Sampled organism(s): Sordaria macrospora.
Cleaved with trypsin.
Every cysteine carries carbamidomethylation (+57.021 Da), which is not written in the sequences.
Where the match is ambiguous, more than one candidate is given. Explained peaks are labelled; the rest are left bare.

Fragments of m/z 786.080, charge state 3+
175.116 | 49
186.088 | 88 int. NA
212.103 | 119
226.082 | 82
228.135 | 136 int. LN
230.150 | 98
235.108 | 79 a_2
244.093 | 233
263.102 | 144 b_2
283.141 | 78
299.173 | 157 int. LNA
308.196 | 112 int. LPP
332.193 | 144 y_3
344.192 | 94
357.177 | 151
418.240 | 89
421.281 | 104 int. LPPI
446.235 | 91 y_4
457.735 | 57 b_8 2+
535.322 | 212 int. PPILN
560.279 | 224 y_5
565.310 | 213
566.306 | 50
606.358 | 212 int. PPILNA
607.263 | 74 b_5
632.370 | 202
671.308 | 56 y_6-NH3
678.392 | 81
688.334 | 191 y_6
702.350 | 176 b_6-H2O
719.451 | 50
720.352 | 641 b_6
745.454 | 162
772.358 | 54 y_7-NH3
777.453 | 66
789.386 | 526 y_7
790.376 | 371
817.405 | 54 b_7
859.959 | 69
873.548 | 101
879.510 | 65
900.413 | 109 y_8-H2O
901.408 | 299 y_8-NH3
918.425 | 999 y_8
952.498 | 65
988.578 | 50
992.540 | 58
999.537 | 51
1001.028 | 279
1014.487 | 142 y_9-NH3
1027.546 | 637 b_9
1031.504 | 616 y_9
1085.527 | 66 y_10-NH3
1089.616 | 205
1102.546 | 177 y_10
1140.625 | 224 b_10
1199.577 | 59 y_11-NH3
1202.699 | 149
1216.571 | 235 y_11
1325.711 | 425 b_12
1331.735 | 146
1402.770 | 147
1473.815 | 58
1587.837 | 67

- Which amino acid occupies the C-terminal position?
  Residue: lysine (K).

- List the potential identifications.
  FDTDKLPPILNALETQNNGQK
Reliability: 99%